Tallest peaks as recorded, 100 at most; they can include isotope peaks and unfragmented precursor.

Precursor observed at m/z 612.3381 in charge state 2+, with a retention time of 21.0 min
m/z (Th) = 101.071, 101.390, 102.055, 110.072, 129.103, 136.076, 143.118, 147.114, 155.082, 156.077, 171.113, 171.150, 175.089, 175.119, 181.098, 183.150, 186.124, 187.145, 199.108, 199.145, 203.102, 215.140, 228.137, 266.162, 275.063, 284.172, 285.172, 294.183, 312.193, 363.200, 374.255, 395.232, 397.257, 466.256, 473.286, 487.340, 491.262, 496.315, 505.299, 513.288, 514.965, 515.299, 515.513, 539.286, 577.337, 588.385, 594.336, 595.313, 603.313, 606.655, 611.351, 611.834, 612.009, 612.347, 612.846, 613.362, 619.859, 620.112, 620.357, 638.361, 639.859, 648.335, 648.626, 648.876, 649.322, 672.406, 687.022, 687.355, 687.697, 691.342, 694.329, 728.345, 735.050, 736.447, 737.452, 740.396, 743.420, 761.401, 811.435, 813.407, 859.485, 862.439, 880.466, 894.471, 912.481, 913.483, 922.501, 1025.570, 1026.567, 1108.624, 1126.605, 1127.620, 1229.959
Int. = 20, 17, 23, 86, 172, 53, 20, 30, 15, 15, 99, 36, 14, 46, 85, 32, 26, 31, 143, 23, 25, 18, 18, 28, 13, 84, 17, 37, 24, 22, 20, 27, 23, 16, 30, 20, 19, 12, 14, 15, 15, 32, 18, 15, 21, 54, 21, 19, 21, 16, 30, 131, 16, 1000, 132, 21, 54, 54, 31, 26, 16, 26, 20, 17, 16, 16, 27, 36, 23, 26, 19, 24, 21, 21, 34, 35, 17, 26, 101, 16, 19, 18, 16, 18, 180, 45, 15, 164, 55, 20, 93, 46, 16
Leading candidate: PTLTAEDVLHK [high, 99%]
Elemental formula: C54H90N14O18
Calculated mass: 1222.6558 Da
Bonds covered: 9 of 10
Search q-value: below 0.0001
Measured neutral mass: 1222.662 Da
Order taken from the database: E6-D7
Peak identities: immonium E = 102.055, immonium H = 110.072, y1-H2O+ = 129.103, y1+ = 147.114, a2+ = 171.113, b2-H2O+ = 181.098, int(TL-CO) = 187.145, b2+ = 199.108, int(TL) = 215.140, y2-H2O+ = 266.162, y2+ = 284.172, y2+ 13C = 285.172, b3-H2O+ = 294.183, b3+ = 312.193, b4-H2O+ = 395.232, y3+ = 397.257, y9++ = 513.288, b10++ = 539.286, y5-NH3+ = 594.336, b6-H2O+ = 595.313, b7+ = 728.345, y6+ = 740.396, y7+ = 811.435, y8-H2O+ = 894.471, y8+ = 912.481, y8+ 13C = 913.483, b9-H2O+ = 922.501, y9+ = 1025.570, y9+ 13C = 1026.567, y10+ = 1126.605

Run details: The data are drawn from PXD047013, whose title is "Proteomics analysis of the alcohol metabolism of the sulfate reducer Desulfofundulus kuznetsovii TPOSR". Species sampled: Desulfofundulus sp. TPOSR. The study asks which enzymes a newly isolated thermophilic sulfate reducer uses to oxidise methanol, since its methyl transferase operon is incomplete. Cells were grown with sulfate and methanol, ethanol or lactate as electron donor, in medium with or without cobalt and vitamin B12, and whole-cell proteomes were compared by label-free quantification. Experimental condition: strain: TPOSR (DSM 110707); genome: GCF_011393055.1; material: cells; treatment: lactate (20 mM) as electron donor; time: mid-exponential phase. The peptides come from proteins digested with trypsin. Fragment spectra were generated by HCD and measured on Orbitrap Exploris 480.